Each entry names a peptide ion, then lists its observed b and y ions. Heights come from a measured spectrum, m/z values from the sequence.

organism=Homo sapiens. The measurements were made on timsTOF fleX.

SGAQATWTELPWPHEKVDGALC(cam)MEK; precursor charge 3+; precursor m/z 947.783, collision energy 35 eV
344.156;0.32 [b4] | 415.194;1.00 [b5] | 516.241;0.62 [b6] |
680.311;0.54 [y5] | 702.321;0.58 [b7] | 757.361;0.39 [y13++] |
803.368;0.38 [b8] | 808.369;0.22 [y7] | 898.927;0.28 [y15++] |
923.396;0.10 [y8] | 932.411;0.20 [b9] | 955.469;0.33 [y16++] |
959.976;0.40 [b17++] | 1017.489;0.31 [b18++] | 1019.990;0.51 [y17++] |
1022.465;0.24 [y9] | 1045.495;0.25 [b10] | 1070.514;0.24 [y18++] |
1163.553;0.10 [y19++] | 1214.077;0.34 [y20++] | 1249.596;0.37 [y21++] |
1348.118;0.27 [b24++] | 1513.714;0.18 [y13]

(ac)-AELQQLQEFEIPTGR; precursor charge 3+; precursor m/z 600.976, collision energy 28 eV
243.098;0.57 [b2] | 272.166;0.83 [y5++] | 333.188;0.53 [y3] |
430.241;0.62 [y4] | 543.325;1.00 [y5] | 612.299;0.88 [b5] |
659.344;0.47 [y11++] | 672.367;0.55 [y6] | 723.373;0.98 [y12++] |
725.383;0.43 [b6] | 819.436;0.45 [y7] | 853.441;0.55 [b7] |
948.479;0.49 [y8] | 982.484;0.56 [b8] | 1076.537;0.17 [y9] |
1129.552;0.57 [b9] | 1189.621;0.20 [y10] | 1317.680;0.08 [y11]

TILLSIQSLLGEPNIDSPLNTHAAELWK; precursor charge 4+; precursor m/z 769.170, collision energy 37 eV
328.223;0.26 [b3] | 333.192;0.31 [y2] | 446.276;0.04 [y3] |
528.339;0.25 [b5] | 535.275;0.27 [y9++] | 575.319;0.04 [y4] |
640.343;0.15 [y11++] | 641.423;0.04 [b6] | 646.356;0.22 [y5] |
683.859;0.33 [y12++] | 717.393;0.36 [y6] | 741.373;0.32 [y13++] |
769.482;0.16 [b7] | 797.915;0.27 [y14++] | 854.452;0.18 [y7] |
854.936;0.33 [y15++] | 856.514;0.34 [b8] | 903.463;1.00 [y16++] |
955.500;0.17 [y8] | 967.984;0.18 [y17++] | 969.598;0.15 [b9] |
996.495;0.34 [y18++] | 1053.037;0.24 [y19++] | 1082.682;0.26 [b10] |
1153.095;0.26 [y21++] | 1182.627;0.19 [y10] | 1279.679;0.23 [y11] |
1366.711;0.25 [y12] | 1481.738;0.09 [y13]

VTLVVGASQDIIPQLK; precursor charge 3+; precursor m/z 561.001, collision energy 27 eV
260.197;0.56 [y2] | 314.207;0.57 [b3] | 413.276;0.45 [b4] |
485.308;1.00 [y4] | 512.344;0.59 [b5] | 521.301;0.71 [y9++] |
569.366;0.20 [b6] | 598.392;0.30 [y5] | 634.864;0.79 [y12++] |
640.403;0.95 [b7] | 711.476;0.82 [y6] | 727.435;0.38 [b8] |
740.940;0.55 [y14++] | 826.503;0.61 [y7] | 954.562;0.42 [y8] |
970.520;0.08 [b10] | 1041.594;0.42 [y9] | 1083.604;0.22 [b11]

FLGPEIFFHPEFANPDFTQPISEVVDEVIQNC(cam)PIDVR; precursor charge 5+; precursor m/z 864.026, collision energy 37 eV
274.187;0.25 [y2] | 389.214;0.49 [y3] | 437.216;0.29 [y7++] |
502.298;0.27 [y4] | 544.277;0.26 [b5] | 557.787;0.39 [y9++] |
599.351;0.75 [y5] | 607.322;0.35 [y10++] | 657.361;0.62 [b6] |
729.356;0.63 [y12++] | 759.382;0.49 [y6] | 766.882;0.51 [b13++] |
804.429;0.30 [b7] | 823.904;0.26 [b14++] | 872.430;0.07 [b15++] |
873.425;1.00 [y7] | 929.944;0.65 [b16++] | 936.462;0.22 [y16++] |
993.004;0.09 [y17++] | 1001.483;0.47 [y8] | 1003.478;0.18 [b17++] |
1041.530;0.70 [y18++] | 1054.002;0.48 [b18++] | 1088.556;0.19 [b9] |
1105.560;0.23 [y19++] | 1114.567;0.38 [y9] | 1118.031;0.44 [b19++] |
1213.636;0.24 [y10] | 1223.099;0.27 [b21++] | 1229.618;0.29 [y21++] |
1266.615;0.40 [b22++] | 1331.137;0.21 [b23++] | 1342.678;0.37 [y11] |
1430.205;0.38 [b25++] | 1556.774;0.15 [y13] | 1646.800;0.25 [b14]

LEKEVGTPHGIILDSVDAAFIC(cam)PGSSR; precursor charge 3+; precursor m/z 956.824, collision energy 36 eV
262.151;0.55 [y2] | 462.224;0.97 [y8++] | 503.257;0.37 [y5] |
599.340;0.47 [b5] | 637.859;0.42 [b12++] | 663.288;0.75 [y6] |
694.401;0.58 [b13++] | 751.914;0.70 [b14++] | 757.409;0.28 [b7] |
776.372;0.51 [y7] | 795.430;0.58 [b15++] | 844.965;1.00 [b16++] |
854.462;0.37 [b8] | 902.478;0.89 [b17++] | 923.440;0.13 [y8] |
937.997;0.16 [b18++] | 973.515;0.65 [b19++] | 991.521;0.72 [b9] |
994.477;0.25 [y9] | 1047.049;0.24 [b20++] | 1103.591;0.39 [b21++] |
1180.542;0.30 [y11] | 1185.099;0.61 [y23++] | 1249.621;0.33 [y24++] |
1304.160;0.42 [b25++] | 1366.642;0.40 [y13]

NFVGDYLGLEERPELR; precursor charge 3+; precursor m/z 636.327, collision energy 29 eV
262.119;0.34 [b2] | 288.203;0.26 [y2] | 361.187;0.44 [b3] |
521.288;1.00 [y8++] | 533.235;0.07 [b5] | 549.799;0.68 [y9++] |
606.341;0.36 [y10++] | 670.399;0.40 [y5] | 687.872;0.39 [y11++] |
696.299;0.17 [b6] | 745.386;0.45 [y12++] | 745.867;0.62 [b13++] |
773.897;0.99 [y13++] | 799.442;0.27 [y6] | 823.431;0.77 [y14++]

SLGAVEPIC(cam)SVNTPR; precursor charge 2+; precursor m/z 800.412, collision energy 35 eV
258.145;0.24 [b3] | 272.172;0.19 [y2] | 329.182;0.31 [b4] |
373.219;0.37 [y3] | 428.250;0.34 [b5] | 487.262;0.15 [y4] |
557.293;1.00 [b6] | 586.331;0.22 [y5] | 654.346;0.19 [b7] |
673.363;0.13 [y6] | 767.430;0.19 [b8] | 833.393;0.15 [y7] |
927.460;0.48 [b9] | 946.477;0.10 [y8] | 1014.492;0.40 [b10] |
1043.530;0.84 [y9] | 1113.561;0.10 [b11] | 1172.573;0.27 [y10] |
1227.604;0.20 [b12] | 1271.641;0.09 [y11] | 1328.651;0.11 [b13] |
1399.700;0.04 [y13]

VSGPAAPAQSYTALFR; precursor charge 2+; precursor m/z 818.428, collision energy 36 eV
244.129;0.18 [b3] | 322.187;0.13 [y2] | 341.182;0.32 [b4] |
412.219;0.18 [b5] | 435.271;0.18 [y3] | 483.256;1.00 [b6] |
506.309;0.16 [y4] | 580.309;0.17 [b7] | 607.356;0.11 [y5] |
651.346;0.22 [b8] | 770.420;0.16 [y6] | 779.405;0.30 [b9] |
857.452;0.10 [y7] | 866.437;0.19 [b10] | 985.510;0.19 [y8] |
1056.547;0.08 [y9] | 1130.548;0.03 [b12] | 1153.600;0.63 [y10] |
1201.585;0.07 [b13] | 1224.637;0.07 [y11] | 1295.674;0.07 [y12] |
1392.727;0.19 [y13] | 1449.749;0.20 [y14]

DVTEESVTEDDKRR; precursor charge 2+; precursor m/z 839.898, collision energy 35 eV
459.315;0.43 [y3] | 574.342;0.47 [y4] | 919.459;0.23 [y7] |
990.426;1.00 [b9] | 1220.480;0.48 [b11] | 1464.693;0.19 [y12] |
1504.676;0.64 [b13]

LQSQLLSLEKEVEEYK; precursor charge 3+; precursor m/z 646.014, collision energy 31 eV
242.150;0.35 [b2] | 310.176;0.19 [y2] | 329.182;0.36 [b3] |
439.219;0.13 [y3] | 462.737;0.19 [y7++] | 568.261;0.14 [y4] |
570.325;0.14 [b5] | 583.801;0.17 [y9++] | 627.317;0.23 [y10++] |
667.330;0.18 [y5] | 683.409;0.21 [b6] | 683.859;0.21 [y11++] |
740.401;0.28 [y12++] | 770.441;0.29 [b7] | 796.372;0.18 [y6] |
804.430;0.38 [y13++] | 847.946;1.00 [y14++] | 883.525;0.12 [b8] |
911.975;0.50 [y15++] | 924.467;0.16 [y7] | 1012.567;0.03 [b9] |
1053.510;0.08 [y8] | 1166.594;0.13 [y9] | 1253.626;0.12 [y10] |
1269.705;0.23 [b11]

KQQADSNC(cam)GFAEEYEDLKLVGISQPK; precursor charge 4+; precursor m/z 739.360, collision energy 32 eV
385.219;0.29 [b3] | 386.683;0.57 [b7++] | 456.257;0.34 [b4] |
459.256;0.41 [y4] | 466.698;0.39 [b8++] | 495.209;0.56 [b9++] |
568.743;0.67 [b10++] | 571.283;0.36 [b5] | 572.340;0.20 [y5] |
604.262;0.23 [b11++] | 629.362;0.39 [y6] | 658.315;0.36 [b6] |
663.885;0.23 [y12++] | 668.783;0.22 [b12++] | 728.430;0.32 [y7] |
733.304;0.33 [b13++] | 745.417;0.29 [y13++] | 772.358;0.37 [b7] |
809.938;0.40 [y14++] | 814.836;0.24 [b14++] | 841.514;0.17 [y8] |
874.459;0.44 [y15++] | 909.978;1.00 [y16++] | 932.389;0.26 [b8] |
936.871;0.22 [b16++] | 969.609;0.31 [y9] | 983.512;0.32 [y17++] |
989.411;0.39 [b9] | 993.413;0.40 [b17++] | 1012.023;0.81 [y18++] |
1057.460;0.12 [b18++] | 1092.038;0.54 [y19++] | 1114.002;0.37 [b19++] |
1136.479;0.39 [b10] | 1207.516;0.19 [b11] | 1248.589;0.43 [b22++]

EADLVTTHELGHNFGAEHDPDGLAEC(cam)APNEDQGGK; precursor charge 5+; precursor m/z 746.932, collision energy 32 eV
316.114;0.22 [b3] | 422.693;0.23 [y8++] | 429.198;0.15 [b4] |
458.212;0.25 [y9++] | 504.241;0.14 [y5] | 538.227;0.25 [y10++] |
602.749;0.28 [y11++] | 633.284;0.11 [y6] | 709.339;0.15 [b13++] |
747.327;0.24 [y7] | 829.360;0.27 [y16++] | 844.380;1.00 [y8] |
915.417;0.18 [y9] | 996.463;0.10 [b9] | 1037.467;0.13 [b19++] |
1075.447;0.03 [y10] | 1109.547;0.14 [b10] | 1166.569;0.13 [b11] |
1204.490;0.08 [y11] | 1228.559;0.31 [b23++] | 1264.078;0.13 [b24++] |
1303.628;0.15 [b12] | 1328.599;0.13 [b25++]

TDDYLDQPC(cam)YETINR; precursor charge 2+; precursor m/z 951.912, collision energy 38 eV
332.109;0.60 [b3] | 402.246;0.52 [y3] | 495.172;0.84 [b4] |
503.294;1.00 [y4] | 608.256;0.48 [b5] | 632.336;0.29 [y5] |
723.283;0.49 [b6] | 795.400;0.33 [y6] | 851.342;1.00 [b7] |
955.430;0.27 [y7] | 1052.483;0.98 [y8] | 1108.425;0.39 [b9] |
1180.542;0.68 [y9] | 1295.568;0.30 [y10] | 1400.531;0.26 [b11] |
1408.653;0.20 [y11]